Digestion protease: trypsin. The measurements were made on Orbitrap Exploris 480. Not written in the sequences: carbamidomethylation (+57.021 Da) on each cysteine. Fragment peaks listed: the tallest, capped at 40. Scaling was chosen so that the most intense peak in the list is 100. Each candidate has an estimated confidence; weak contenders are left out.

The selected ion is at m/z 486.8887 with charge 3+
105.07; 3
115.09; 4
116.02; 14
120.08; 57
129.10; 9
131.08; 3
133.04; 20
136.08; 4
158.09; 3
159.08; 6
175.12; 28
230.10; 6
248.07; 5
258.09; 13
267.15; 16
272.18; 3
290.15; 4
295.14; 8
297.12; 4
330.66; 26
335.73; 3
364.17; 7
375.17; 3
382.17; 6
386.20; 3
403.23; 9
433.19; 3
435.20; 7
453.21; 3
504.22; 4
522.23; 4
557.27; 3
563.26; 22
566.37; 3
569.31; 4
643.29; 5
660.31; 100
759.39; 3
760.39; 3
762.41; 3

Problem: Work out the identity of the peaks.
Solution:
120.08 immonium F
131.08 internal SA-CO
133.04 immonium C(cam)
158.09 y1-NH3
159.08 internal SA
175.12 y1
230.10 internal PC-CO
248.07 internal SC
258.09 internal PC
267.15 a2
290.15 y2
295.14 b2
330.66 y5^2
364.17 b3-H2O
382.17 b3
386.20 y3-NH3
403.23 y3
435.20 b4-H2O
453.21 b4
522.23 b5-H2O
563.26 y4
643.29 y5-NH3
660.31 y5
759.39 y6

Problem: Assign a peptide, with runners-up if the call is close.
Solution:
- FFSASCVPCIDR (0.99)

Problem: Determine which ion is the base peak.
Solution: m/z 660.31 is labelled y5, which refers to the last 5 residues (PCIDR), charge 1+.